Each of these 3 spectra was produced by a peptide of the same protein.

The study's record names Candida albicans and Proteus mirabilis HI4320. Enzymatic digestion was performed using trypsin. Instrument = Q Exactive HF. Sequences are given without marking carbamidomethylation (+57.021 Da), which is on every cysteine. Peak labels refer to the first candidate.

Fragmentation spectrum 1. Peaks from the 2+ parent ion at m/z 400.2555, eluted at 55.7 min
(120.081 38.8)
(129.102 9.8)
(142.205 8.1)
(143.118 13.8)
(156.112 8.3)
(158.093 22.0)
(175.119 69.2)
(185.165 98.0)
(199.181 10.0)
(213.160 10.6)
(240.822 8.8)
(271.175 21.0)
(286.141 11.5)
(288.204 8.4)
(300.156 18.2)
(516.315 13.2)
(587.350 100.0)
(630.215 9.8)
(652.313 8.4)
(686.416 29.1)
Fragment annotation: 158.093 -> y1-NH3 | 175.119 -> y1 | 185.165 -> a2 | 213.160 -> b2 | 271.175 -> y2-NH3 | 286.141 -> int. VAD | 288.204 -> y2 | 300.156 -> int. ADL | 516.315 -> y4 | 587.350 -> y5 | 686.416 -> y6
Peptide: LVADLIR, firm

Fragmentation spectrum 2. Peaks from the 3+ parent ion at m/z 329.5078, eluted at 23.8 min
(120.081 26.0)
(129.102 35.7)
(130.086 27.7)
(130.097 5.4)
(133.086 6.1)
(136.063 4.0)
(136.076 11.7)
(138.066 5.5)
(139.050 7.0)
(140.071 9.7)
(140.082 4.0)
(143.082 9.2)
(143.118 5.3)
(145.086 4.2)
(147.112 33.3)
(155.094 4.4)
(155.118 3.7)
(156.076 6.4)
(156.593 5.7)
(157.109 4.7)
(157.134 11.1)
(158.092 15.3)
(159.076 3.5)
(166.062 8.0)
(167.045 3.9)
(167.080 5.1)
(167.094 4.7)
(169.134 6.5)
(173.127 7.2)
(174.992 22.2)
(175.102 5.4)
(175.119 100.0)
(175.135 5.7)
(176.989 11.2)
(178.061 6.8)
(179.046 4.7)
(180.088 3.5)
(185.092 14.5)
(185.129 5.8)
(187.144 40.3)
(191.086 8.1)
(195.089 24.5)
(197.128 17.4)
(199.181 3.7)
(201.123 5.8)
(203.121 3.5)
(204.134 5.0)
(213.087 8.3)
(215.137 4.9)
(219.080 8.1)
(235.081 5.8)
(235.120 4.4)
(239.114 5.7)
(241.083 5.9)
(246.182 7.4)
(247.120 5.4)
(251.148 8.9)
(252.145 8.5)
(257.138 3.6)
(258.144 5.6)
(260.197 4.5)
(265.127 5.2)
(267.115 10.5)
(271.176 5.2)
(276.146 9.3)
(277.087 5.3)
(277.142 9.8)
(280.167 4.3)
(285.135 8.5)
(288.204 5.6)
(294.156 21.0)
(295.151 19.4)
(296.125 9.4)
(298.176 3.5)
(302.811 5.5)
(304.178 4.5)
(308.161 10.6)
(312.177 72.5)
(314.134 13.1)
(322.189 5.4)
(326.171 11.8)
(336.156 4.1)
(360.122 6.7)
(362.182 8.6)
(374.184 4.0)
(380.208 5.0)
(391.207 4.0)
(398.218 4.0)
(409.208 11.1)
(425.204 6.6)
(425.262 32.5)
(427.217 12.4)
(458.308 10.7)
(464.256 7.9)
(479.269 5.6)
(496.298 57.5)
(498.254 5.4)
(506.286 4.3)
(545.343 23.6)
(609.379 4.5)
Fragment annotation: 156.593 -> y2++ | 157.109 -> y1-H2O | 158.092 -> y1-NH3 | 175.119 -> y1 | 213.087 -> b2-CH4SO | 277.087 -> b2 | 295.151 -> y2-NH3 | 312.177 -> y2 | 314.134 -> b3-CH4SO | 322.189 -> int. AIH | 360.122 -> b3-H2O | 425.262 -> y3 | 427.217 -> b4-CH4SO | 479.269 -> y4-NH3 | 496.298 -> y4 | 498.254 -> b5-CH4SO | 609.379 -> y5
Peptide: M[+15.9949]ETIAIHR, firm

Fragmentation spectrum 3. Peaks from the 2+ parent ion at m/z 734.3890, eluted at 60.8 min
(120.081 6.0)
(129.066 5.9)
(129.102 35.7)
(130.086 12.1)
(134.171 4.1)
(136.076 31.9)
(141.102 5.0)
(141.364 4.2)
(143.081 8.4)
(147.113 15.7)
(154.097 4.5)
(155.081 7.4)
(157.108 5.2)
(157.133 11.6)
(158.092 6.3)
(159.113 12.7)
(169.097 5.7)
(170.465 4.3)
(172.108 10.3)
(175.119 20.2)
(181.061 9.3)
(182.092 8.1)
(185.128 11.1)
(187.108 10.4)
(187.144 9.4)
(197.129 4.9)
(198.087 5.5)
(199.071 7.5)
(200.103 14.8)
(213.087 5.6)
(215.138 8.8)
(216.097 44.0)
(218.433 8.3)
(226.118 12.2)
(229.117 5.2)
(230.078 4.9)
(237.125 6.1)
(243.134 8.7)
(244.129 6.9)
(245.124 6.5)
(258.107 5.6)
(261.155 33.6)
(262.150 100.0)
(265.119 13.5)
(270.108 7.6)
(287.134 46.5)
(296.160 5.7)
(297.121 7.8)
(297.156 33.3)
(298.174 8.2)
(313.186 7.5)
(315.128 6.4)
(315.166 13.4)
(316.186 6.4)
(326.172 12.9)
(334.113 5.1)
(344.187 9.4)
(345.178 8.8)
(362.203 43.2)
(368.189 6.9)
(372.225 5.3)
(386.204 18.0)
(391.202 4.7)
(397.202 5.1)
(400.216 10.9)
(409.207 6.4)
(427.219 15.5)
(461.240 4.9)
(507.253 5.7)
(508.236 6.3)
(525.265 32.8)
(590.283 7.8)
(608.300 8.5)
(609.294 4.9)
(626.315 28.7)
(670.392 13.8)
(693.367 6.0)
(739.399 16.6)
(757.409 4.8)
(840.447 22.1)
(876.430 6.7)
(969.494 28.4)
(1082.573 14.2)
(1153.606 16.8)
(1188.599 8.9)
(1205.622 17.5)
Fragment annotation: 129.102 -> y1-H2O | 130.086 -> y1-NH3 | 136.076 -> imm(Y) | 147.113 -> y1 | 159.113 -> a2 | 169.097 -> b2-H2O | 187.108 -> b2 | 244.129 -> y2-NH3 | 261.155 -> y2 | 287.134 -> int. SQA | 297.156 -> b3-H2O | 298.174 -> int. TLT-H2O | 313.186 -> int. QAL | 315.166 -> b3 | 316.186 -> int. TLT | 345.178 -> y3-NH3 | 362.203 -> y3 | 368.189 -> b4-H2O | 386.204 -> b4 | 400.216 -> int. SQAL | 507.253 -> y4-H2O | 508.236 -> y4-NH3 | 525.265 -> y4 | 608.300 -> y5-H2O | 609.294 -> y5-NH3 | 626.315 -> y5 | 739.399 -> y6 | 840.447 -> y7 | 969.494 -> y8 | 1082.573 -> y9 | 1153.606 -> y10
Peptide: VSQALETLTYTNK, firm

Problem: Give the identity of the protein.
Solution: Large ribosomal subunit protein uL22 (rplV, B4F1I9, Proteus mirabilis).

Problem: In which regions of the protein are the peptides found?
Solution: METIAIHR (1-8), LVADLIR (19-25), VSQALETLTYTNK (29-41).

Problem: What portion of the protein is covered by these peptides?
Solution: 28 of 110 amino acid residues (25%).